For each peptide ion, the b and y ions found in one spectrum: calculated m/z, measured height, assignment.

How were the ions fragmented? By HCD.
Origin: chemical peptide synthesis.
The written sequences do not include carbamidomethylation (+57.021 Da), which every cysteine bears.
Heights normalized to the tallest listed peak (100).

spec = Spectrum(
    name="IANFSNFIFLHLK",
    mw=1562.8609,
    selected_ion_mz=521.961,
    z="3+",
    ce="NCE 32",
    peaks=[(147.113, 10, "y1"), (185.128, 31, "b2"), (260.197, 15, "y2"), (299.171, 11, "b3"), (329.208, 4, "y5(2+)"), (385.750, 3, "y6(2+)"), (397.256, 42, "y3"), (446.240, 5, "b4"), (510.340, 25, "y4"), (516.305, 1, "y8(2+)"), (533.272, 2, "b5"), (559.821, 3, "y9(2+)"), (633.356, 6, "y10(2+)"), (647.315, 8, "b6"), (657.408, 100, "y5"), (690.377, 4, "y11(2+)"), (725.896, 5, "y12(2+)"), (770.492, 45, "y6"), (794.383, 8, "b7"), (917.561, 21, "y7"), (1031.604, 17, "y8"), (1118.636, 30, "y9"), (1265.704, 6, "y10")]
)

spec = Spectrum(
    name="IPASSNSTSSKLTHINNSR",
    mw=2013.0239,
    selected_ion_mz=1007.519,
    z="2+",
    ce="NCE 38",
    peaks=[(175.119, 25, "y1"), (211.144, 38, "b2"), (262.151, 11, "y2"), (282.181, 13, "b3"), (376.194, 8, "y3"), (490.237, 70, "y4"), (603.321, 53, "y5"), (722.879, 12, "y13(2+)"), (740.380, 81, "y6"), (779.900, 11, "y14(2+)"), (823.416, 29, "y15(2+)"), (841.427, 100, "y7"), (866.932, 33, "y16(2+)"), (902.451, 10, "y17(2+)"), (950.977, 85, "y18(2+)"), (954.512, 85, "y8"), (1060.527, 11, "b11"), (1082.607, 26, "y9"), (1169.639, 29, "y10"), (1256.671, 66, "y11"), (1357.718, 29, "y12"), (1444.750, 23, "y13")]
)

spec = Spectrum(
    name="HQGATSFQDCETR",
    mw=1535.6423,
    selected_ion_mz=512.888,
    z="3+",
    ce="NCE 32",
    peaks=[(175.119, 10, "y1"), (248.119, 2, "b5(2+)"), (266.125, 17, "b2"), (276.167, 28, "y2"), (283.124, 6, "y4(2+)"), (323.146, 4, "b3"), (340.637, 4, "y5(2+)"), (394.183, 14, "b4"), (404.666, 3, "y6(2+)"), (405.209, 17, "y3"), (495.231, 14, "b5"), (565.240, 61, "y4"), (582.263, 53, "b6"), (680.267, 100, "y5"), (729.331, 16, "b7"), (808.325, 52, "y6"), (857.390, 2, "b8"), (955.394, 8, "y7"), (972.417, 3, "b9")]
)

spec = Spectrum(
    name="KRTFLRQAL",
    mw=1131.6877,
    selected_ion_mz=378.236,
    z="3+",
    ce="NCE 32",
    peaks=[(132.102, 38, "y1"), (143.105, 1, "b2(2+)"), (193.629, 1, "b3(2+)"), (203.139, 6, "y2"), (267.163, 1, "b4(2+)"), (285.203, 2, "b2"), (300.695, 1, "y5(2+)"), (323.705, 1, "b5(2+)"), (331.198, 1, "y3"), (386.251, 1, "b3"), (401.756, 69, "b6(2+)"), (465.785, 43, "b7(2+)"), (487.299, 100, "y4"), (501.304, 13, "b8(2+)"), (502.804, 10, "y8(2+)"), (533.319, 4, "b4"), (600.383, 14, "y5"), (646.404, 9, "b5"), (747.451, 2, "y6"), (802.505, 2, "b6"), (848.499, 2, "y7")]
)

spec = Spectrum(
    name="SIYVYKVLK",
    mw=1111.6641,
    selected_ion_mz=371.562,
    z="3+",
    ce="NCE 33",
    peaks=[(147.113, 54, "y1"), (201.123, 19, "b2"), (260.197, 49, "y2"), (325.715, 6, "y5(2+)"), (359.265, 60, "y3"), (364.187, 6, "b3"), (375.250, 6, "y6(2+)"), (456.781, 6, "y7(2+)"), (463.255, 1, "b4"), (487.360, 32, "y4"), (650.424, 100, "y5"), (749.492, 33, "y6"), (912.555, 4, "y7")]
)

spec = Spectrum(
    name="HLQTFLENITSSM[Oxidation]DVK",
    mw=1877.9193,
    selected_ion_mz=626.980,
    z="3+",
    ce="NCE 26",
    peaks=[(147.113, 8, "y1"), (246.181, 7, "y2"), (251.150, 5, "b2"), (298.141, 1, "y5(2+)"), (314.166, 5, "b5(2+)"), (341.657, 2, "y6(2+)"), (361.208, 2, "y3"), (370.708, 7, "b6(2+)"), (379.209, 3, "b3"), (392.181, 5, "y7(2+)"), (435.229, 10, "b7(2+)"), (448.723, 2, "y8(2+)"), (480.257, 8, "b4"), (492.251, 6, "b8(2+)"), (508.244, 4, "y4"), (548.793, 14, "b9(2+)"), (595.276, 13, "y5"), (599.317, 10, "b10(2+)"), (626.808, 5, "y11(2+)"), (627.325, 47, "b5"), (682.308, 49, "y6"), (740.409, 34, "b6"), (783.355, 100, "y7"), (869.452, 29, "b7"), (896.439, 9, "y8"), (983.495, 50, "b8"), (1010.482, 9, "y9"), (1096.579, 4, "b9"), (1139.525, 3, "y10")]
)